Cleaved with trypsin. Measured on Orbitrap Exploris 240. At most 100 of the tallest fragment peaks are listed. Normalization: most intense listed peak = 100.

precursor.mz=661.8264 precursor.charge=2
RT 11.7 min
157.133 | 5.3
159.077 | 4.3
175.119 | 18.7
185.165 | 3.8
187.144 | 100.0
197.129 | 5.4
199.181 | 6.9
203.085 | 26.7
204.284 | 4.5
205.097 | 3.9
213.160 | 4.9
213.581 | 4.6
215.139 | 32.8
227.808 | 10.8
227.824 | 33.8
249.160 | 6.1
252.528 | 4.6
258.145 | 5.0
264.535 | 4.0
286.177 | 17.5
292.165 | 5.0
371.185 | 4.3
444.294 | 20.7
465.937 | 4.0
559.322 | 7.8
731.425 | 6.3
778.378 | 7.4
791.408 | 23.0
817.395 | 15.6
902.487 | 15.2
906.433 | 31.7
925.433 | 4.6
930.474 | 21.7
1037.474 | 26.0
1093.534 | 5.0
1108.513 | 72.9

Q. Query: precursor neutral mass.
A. The m/z less the proton mass (1.00728), all multiplied by 2, is 1321.638 Da.

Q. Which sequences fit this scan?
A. TIAMDMTDGLVR, probability 0.99

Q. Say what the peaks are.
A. 175.12 is y1; 444.29 is y4; 559.32 is y5; 791.41 is y7; 906.43 is y8; 1037.47 is y9; 1108.51 is y10; 215.14 is b2; 286.18 is b3; 197.13 is b2-H2O; 187.14 is a2; 185.17 is int LV-CO; 203.09 is int AM; 213.16 is int LV

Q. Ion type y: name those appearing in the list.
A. y1, y4, y5, y7, y8, y9 and y10.

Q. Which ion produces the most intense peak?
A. That peak, m/z 187.144, is a2: the first 2 residues (TI), charge 1+, minus CO.

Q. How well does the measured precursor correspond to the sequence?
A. The error is +0.9 ppm, given a calculated m/z of 661.8258.

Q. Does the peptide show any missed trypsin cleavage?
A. No missed cleavages.